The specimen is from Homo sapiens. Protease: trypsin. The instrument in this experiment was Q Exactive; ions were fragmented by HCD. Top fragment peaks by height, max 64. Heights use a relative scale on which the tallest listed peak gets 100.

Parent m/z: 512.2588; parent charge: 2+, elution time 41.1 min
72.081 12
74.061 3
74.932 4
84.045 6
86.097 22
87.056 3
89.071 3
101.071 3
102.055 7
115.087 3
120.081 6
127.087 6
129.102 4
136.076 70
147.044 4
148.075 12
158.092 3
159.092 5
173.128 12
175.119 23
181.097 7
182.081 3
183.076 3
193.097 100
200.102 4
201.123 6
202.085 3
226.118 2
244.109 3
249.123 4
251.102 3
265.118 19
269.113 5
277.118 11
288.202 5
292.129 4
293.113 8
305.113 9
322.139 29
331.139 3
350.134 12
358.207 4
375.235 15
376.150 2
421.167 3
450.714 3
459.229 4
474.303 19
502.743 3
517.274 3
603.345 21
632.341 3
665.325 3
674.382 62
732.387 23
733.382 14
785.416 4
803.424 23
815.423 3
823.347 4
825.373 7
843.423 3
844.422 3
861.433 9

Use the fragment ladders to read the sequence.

Precursor m/z = 512.2588, charge = 2+, neutral mass = 1022.503 Da.

The y ladder begins at 19.018 (water plus a proton) and is read from the C-terminus:
y1 175.119: +156.101 = R
y2 288.202: +113.083 = L/I
y3 375.235: +87.033 = S
y4 474.303: +99.068 = V
y5 603.345: +129.042 = E
y6 674.382: +71.037 = A
y7 803.424: +129.042 = E
Going from the last y ion to the whole peptide (MH+): 220.09 = Y with the terminal +57.02

The b series goes from the N-terminus, and its starting value is a proton (1.007):
b2 350.134: +349.127 = a gap (could be W + Y, in either order)
b3 421.167: +71.033 = A

The peptide matched here is [Carbamidomethyl]-YEAEVSLR; its mass is calculated as 1022.503 Da. The mass differences alone cannot distinguish L from I.

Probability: 0.90
Peak annotations:
175.119,y1
288.202,y2
375.235,y3
474.303,y4
603.345,y5
674.382,y6
803.424,y7
350.134,b2
421.167,b3
158.092,y1-NH3
358.207,y3-NH3
785.416,y7-H2O
193.097,a1
322.139,a2
173.128,internal SL-CO
201.123,internal SL
72.081,imm. V
84.045,imm. E-H2O
86.097,imm. L/I
102.055,imm. E
136.076,imm. Y